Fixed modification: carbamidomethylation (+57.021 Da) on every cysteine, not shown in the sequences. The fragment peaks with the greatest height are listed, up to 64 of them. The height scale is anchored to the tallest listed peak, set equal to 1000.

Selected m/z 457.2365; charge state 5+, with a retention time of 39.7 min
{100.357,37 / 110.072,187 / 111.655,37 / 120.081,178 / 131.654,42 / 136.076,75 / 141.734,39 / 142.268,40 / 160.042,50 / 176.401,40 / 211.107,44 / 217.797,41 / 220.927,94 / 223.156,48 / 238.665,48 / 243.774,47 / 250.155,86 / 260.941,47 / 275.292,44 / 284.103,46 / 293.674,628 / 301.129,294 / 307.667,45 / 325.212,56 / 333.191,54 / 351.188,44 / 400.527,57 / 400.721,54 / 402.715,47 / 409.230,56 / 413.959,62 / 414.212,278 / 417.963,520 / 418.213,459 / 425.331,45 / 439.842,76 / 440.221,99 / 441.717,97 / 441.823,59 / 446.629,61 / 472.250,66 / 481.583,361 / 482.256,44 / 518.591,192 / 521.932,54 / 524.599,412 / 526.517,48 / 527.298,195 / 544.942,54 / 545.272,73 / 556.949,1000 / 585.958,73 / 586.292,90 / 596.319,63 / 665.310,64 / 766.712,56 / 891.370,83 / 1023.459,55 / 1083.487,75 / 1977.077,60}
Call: YHLLSPEDREELVDGTRPR - 0.99
Elemental formula: C98H156N30O33; Theoretical neutral mass: 2281.1451 Da; Bonds covered: 9 of 18; Taxon: Homo sapiens; Neutral mass: 2281.146 Da; Order not fixed by the main ion series: Y1-H2, D8-L12, G15-R19
Identified fragments: Imm-H at 110.072, Imm-Y at 136.076, y5^2 at 293.674, b2 at 301.129, b5^2 at 307.667, y6^2 at 351.188, y7^2 at 400.721, b3 at 414.212, y12^3 at 481.583, y13^3 at 524.599, b4 at 527.298, y14^3 at 556.949, y15^3 at 585.958, y15^3+i at 586.292, b5-H2O at 596.319

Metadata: Derived from Homo sapiens. Conditions of this sample: strain: U2OS; material: cells; method: Q Exactive HF; fraction: F3. Cleavage enzyme: trypsin. The method of fragmentation was HCD.